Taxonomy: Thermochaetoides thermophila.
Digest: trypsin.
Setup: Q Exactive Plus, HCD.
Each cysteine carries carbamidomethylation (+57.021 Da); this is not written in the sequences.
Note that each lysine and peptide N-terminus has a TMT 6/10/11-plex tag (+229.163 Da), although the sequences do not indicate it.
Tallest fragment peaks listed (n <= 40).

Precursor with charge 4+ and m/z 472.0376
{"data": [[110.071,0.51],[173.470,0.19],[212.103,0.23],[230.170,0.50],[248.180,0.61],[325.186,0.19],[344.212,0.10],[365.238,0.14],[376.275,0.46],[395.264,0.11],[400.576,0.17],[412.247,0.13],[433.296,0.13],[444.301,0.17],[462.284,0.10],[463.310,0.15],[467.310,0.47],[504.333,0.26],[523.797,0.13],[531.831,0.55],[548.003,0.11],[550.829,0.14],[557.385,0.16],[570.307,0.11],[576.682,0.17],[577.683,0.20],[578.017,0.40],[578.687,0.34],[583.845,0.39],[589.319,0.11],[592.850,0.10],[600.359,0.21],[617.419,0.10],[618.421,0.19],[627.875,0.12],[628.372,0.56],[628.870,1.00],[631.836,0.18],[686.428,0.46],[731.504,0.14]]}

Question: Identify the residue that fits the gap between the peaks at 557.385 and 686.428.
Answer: The residue matching the gap of 129.043 is glutamate (E), residue mass 129.043.

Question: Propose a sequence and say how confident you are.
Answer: LTIEHEAEKK
Match confidence: 99%

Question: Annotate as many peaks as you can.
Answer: y5^2 at 531.831, imm. H at 110.071, cleaved tag at 230.170, y4^2 at 467.310, b4 at 686.428, y1 at 376.275, y6^2 at 600.359, b2 at 444.301, y6^3 at 400.576, b3 at 557.385, b5^2 at 412.247

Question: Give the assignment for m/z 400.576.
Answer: The ion y6^3 accounts for m/z 400.576: the last 6 residues (HEAEKK), charge 3+.

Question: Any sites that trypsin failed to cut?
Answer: 1 missed: after K9.